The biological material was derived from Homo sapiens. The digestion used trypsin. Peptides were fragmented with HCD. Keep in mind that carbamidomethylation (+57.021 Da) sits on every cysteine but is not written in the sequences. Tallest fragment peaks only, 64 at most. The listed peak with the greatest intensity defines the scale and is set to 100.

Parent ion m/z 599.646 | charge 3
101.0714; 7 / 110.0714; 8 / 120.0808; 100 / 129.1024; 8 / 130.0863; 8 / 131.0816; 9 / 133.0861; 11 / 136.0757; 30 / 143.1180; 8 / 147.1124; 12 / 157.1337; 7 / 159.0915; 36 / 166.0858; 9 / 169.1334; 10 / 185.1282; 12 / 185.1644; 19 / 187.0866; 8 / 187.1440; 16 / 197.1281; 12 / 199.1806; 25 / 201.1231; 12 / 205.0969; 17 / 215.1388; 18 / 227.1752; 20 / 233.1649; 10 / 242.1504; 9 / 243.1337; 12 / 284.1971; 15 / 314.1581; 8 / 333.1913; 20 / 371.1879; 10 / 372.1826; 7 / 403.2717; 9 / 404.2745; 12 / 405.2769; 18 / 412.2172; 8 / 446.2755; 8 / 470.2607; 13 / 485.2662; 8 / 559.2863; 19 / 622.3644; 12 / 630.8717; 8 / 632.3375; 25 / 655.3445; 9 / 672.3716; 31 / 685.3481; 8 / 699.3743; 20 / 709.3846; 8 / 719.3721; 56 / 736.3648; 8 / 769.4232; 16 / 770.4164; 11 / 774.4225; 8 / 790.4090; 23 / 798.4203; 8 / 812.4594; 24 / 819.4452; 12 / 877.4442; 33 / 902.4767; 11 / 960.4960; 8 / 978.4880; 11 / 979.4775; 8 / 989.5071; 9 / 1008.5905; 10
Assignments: 147.1124 y1 +K | 333.1913 y2 +W | 446.2755 y3 +L | 632.3375 y5 +GE | 719.3721 y6 +S | 790.4090 y7 +A | 877.4442 y8 +S | 978.4880 y9 +T | 559.2863 b5 | 672.3716 b6 +L | 819.4452 b7 +F | 129.1024 y1-18 | 130.0863 y1-17 | 655.3445 b6-17 | 902.4767 b8-18 | 989.5071 b9-18 | 199.1806 int(LL-28) | 215.1388 int(EL-28) | 227.1752 int(LL) | 243.1337 int(EL) | 412.2172 int(PSNL) | 120.0808 imm F | 159.0915 imm W
Proposed sequence: FPSNLLFTSASGELWK, probability 99%
Theoretical neutral mass: 1795.9145 Da
Matched intensity: 52%
Neutral mass: 1795.916 Da
Stretches of unproven order: F1-L5, G12-E13